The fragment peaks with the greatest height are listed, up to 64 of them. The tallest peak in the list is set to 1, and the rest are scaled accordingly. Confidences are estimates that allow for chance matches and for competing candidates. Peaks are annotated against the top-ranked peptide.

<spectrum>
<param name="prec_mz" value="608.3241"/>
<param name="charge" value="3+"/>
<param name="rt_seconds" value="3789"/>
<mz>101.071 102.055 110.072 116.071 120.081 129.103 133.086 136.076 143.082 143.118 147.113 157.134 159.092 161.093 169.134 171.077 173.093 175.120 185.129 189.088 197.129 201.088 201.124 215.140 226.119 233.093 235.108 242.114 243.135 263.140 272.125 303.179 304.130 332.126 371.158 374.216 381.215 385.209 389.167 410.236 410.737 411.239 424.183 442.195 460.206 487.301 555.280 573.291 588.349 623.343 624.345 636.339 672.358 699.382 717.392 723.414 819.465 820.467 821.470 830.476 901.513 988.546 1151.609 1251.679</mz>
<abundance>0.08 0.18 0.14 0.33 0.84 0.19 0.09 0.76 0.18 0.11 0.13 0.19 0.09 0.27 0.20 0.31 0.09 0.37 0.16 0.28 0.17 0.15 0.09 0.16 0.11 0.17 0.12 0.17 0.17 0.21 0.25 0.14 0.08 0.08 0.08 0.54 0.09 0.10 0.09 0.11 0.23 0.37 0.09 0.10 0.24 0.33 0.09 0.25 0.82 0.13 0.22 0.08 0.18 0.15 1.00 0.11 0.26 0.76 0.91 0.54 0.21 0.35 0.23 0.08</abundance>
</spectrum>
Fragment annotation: {"y1 +R": 175.120, "y2 +Q": 303.179, "y3 +A": 374.216, "y4 +L": 487.301, "y5 +T": 588.349, "y6 +E": 717.392, "y7 +L": 830.476, "y8 +A": 901.513, "y9 +S": 988.546, "y10 +Y": 1151.609, "b2 +ST": 189.088, "b4 +AE": 389.167, "b5 +A": 460.206, "b6 +I": 573.291, "b7 +V": 672.358, "y6-H2O": 699.382, "b2-H2O": 171.077, "b3-H2O": 242.114, "b4-H2O": 371.158, "b5-H2O": 442.195, "b6-H2O": 555.280, "a2": 161.093, "int. AI-CO": 157.134, "int. TA": 173.093, "int. AI": 185.129, "int. TL-H2O": 197.129, "int. AE": 201.088, "int. TL": 215.140, "int. LE": 243.135, "int. VY": 263.140, "int. AEA": 272.125, "int. AEAI": 385.209, "Imm-Q": 101.071, "Imm-E": 102.055, "Imm-Y": 136.076}
Possible sequences: {"STAEAIVYSALETLAQR": "99%"}
Elemental formula: C79H131N21O28
Precursor mass error: +1.8 ppm
Share of listed intensity explained: 60%
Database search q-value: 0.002
Precursor neutral mass: 1821.950 Da

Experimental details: Proteins were cut into peptides with trypsin. Note that the data were acquired on Orbitrap Exploris 480 with HCD fragmentation.